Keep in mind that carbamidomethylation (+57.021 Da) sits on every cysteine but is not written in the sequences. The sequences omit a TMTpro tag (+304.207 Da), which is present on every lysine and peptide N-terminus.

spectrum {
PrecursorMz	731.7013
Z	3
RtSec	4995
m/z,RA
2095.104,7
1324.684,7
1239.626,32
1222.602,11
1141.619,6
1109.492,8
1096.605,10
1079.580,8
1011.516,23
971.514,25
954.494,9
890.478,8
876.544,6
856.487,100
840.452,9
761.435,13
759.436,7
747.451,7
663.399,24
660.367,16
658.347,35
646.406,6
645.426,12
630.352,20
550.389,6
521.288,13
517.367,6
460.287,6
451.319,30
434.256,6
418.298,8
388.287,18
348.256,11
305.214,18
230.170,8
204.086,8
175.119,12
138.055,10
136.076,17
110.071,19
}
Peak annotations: 110.071 = immonium H | 175.119 = y1 | 305.214 = intact tag | 434.256 = b1 | 460.287 = y4 | 521.288 = b2 | 630.352 = a3 | 658.347 = b3 | 660.367 = y6 | 759.436 = y7 | 840.452 = b5-H3PO4 | 856.487 = y8 | 954.494 = b6-H3PO4 | 971.514 = y9 | 1011.516 = b7-H3PO4 | 1109.492 = b7 | 1141.619 = y11 | 1239.626 = b9-H3PO4 | 1324.684 = y13-H3PO4
Possible sequences:
* ESHLS[Phospho]NGLDPVAETAIR	almost certain
Modified residues: phosphorylation on S5
Chemical formula: C84[13C]7H151N24[15N]2O34P
Theoretical neutral mass: 2192.0799 Da
Explained intensity: 61%
Bond coverage: 11 of 16
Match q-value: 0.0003
Protein match: C2CD2-like (C2cd2l, F7EUW3)
Residues: 500-516
Taxon: Rattus norvegicus
Residues the ladder does not order: L4-N6, A12-E13, T14-I16

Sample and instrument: Source species: Rattus norvegicus. The sample: material: hippocampus; time: aged (70 weeks old at start); extract: phosphopeptide enrichment; tmt mix: ethanol gavage and water gavage rats; fraction: 5. Cleavage enzyme: trypsin. Acquisition instrument: Q Exactive HF.